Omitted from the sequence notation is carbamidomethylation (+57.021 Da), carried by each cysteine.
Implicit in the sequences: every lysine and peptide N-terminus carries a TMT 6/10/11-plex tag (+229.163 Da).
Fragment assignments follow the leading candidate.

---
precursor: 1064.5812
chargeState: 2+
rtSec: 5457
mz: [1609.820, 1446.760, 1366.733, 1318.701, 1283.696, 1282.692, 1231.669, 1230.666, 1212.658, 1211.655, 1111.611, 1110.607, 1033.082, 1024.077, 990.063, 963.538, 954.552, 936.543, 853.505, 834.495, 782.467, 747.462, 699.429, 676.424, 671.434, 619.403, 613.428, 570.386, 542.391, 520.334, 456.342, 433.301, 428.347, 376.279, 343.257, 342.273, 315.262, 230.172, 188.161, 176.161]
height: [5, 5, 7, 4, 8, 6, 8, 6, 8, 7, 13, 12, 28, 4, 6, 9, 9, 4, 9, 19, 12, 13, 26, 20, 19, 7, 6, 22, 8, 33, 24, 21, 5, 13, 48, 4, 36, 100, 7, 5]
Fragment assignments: y1 +K 376.28; y2 +G 433.30; y3 +S 520.33; y4 +V 619.40; y5 +G 676.42; y6 +A 747.46; y7 +S 834.50; y8 +E 963.54; y9 +F 1110.61; y10 +T 1211.66; y11 +A 1282.69; b1 +I 343.26; b2 +L 456.34; b3 +N 570.39; b4 +E 699.43; b5-CH4SO 782.47; b6-CH4SO 853.51; b7-CH4SO 954.55; b9-CH4SO 1230.67; a1 315.26; a2 428.35; a3 542.39; a4 671.43; intact tag 230.17; y9 isotope 1111.61; y10 isotope 1212.66; b9-CH4SO isotope 1231.67; y11 isotope 1283.70
Plausible peptides: {"ILNEM[+15.9949]ATFESAGVSGK": 0.99}
Chemical formula: C87[13C]8H156N20[15N]2O30S; Theoretical neutral mass: 2127.1288 Da; Error: +9.0 ppm; Protein match: Nicotinate-nucleotide--dimethylbenzimidazole phosphoribosyltransferase (cobT, B8G2F3); Organism: Desulfitobacterium hafniense; Precursor neutral mass: 2127.148 Da

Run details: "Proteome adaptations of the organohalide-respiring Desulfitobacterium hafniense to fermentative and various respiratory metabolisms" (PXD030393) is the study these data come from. Sampled organism(s): Desulfitobacterium hafniense DCB-2. Conditions of this sample: strain: DCB-2; material: cells; extract: OFF-Gel peptide fraction; fraction: 01. Digestion of the proteins employed trypsin. Precursors were fragmented using HCD; instrument: Orbitrap Fusion Lumos.